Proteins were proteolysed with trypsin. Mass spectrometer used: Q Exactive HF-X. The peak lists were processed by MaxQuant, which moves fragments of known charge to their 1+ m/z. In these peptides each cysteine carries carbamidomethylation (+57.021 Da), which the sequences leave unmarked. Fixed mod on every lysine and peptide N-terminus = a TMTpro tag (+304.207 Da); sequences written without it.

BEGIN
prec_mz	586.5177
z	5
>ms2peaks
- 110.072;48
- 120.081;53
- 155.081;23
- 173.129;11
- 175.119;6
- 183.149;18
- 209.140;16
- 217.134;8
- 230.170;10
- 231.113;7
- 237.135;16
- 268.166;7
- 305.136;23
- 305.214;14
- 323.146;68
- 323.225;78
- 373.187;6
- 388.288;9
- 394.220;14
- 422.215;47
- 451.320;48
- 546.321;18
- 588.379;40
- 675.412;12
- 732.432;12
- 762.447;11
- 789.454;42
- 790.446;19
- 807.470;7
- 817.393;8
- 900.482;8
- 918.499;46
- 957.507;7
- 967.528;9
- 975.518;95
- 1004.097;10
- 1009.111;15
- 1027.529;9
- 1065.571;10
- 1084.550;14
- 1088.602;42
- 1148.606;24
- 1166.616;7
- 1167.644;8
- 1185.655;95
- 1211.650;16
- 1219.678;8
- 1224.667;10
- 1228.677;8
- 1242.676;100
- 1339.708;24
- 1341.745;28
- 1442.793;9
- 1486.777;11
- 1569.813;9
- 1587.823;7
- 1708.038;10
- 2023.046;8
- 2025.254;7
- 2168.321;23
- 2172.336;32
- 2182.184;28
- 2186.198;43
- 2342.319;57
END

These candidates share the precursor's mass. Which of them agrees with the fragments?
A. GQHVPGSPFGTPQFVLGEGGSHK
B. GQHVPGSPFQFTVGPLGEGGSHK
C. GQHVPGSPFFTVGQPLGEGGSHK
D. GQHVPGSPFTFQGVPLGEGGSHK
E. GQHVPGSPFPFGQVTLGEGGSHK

Candidate B, GQHVPGSPFQFTVGPLGEGGSHK. The b and y ions that match come to 10 for A, 17 for B, 11 for C, 13 for D and 10 for E.

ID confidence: 0.99
Interpreted peaks: y1 451.320; y2 588.379; y3 675.412; y4 732.432; y5 789.454; y6 918.499; y7 975.518; y8 1088.602; y9 1185.655; y10 1242.676; y11 1341.745; y12 1442.793; b7 967.528; b9 1211.650; b10 1339.708; b11 1486.777; b12 1587.823; y6-H2O 900.482; y7-H2O 957.507; y9-H2O 1167.644; y10-H2O 1224.667; b12-H2O 1569.813; internal PG 155.081; internal HV-CO 209.140; internal HV 237.135; internal GPL 268.166; internal PFQ 373.187; immonium H 110.072; immonium F 120.081; intact tag 305.214; y5 isotope 790.446